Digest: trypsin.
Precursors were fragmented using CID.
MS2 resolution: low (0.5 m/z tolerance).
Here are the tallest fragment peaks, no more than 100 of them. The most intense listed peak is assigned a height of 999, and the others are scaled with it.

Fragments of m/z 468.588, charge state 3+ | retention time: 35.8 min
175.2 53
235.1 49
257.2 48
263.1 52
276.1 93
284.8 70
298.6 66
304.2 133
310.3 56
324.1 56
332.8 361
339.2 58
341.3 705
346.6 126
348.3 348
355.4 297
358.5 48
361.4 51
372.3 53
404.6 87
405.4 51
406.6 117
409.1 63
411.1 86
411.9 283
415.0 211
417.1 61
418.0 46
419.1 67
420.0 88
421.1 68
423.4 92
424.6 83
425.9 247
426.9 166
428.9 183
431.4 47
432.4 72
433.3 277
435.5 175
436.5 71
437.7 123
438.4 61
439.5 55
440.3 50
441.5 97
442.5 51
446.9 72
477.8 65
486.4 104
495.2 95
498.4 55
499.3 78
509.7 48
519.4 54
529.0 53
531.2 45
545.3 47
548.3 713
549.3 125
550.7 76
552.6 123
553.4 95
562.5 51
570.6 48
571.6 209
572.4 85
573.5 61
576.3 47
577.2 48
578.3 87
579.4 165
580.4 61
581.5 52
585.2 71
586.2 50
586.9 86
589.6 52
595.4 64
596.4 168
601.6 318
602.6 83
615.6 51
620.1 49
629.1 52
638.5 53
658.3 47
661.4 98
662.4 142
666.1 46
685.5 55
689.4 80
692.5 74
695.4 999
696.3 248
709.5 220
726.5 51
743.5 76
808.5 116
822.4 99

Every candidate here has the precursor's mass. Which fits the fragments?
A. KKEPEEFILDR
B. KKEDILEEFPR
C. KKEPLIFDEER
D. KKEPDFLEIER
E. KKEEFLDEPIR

C = KKEPLIFDEER. b and y ion matches: 5 for A, 9 for B, 19 for C, 8 for D and 7 for E.

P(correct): 99%
Annotation:
ion	m/z
y1	175.2
b2	257.2
y2	304.2
y5(2+)	348.3
b6(2+)	355.4
b7-H2O(2+) or y10-H2O(3+)	420.0
b7(2+)	428.9
y3	433.3
b8(2+)	486.4
y4	548.3
y4 13C	549.3
b5	596.4
y5	695.4
y5 13C	696.3
b6	709.5
y6	808.5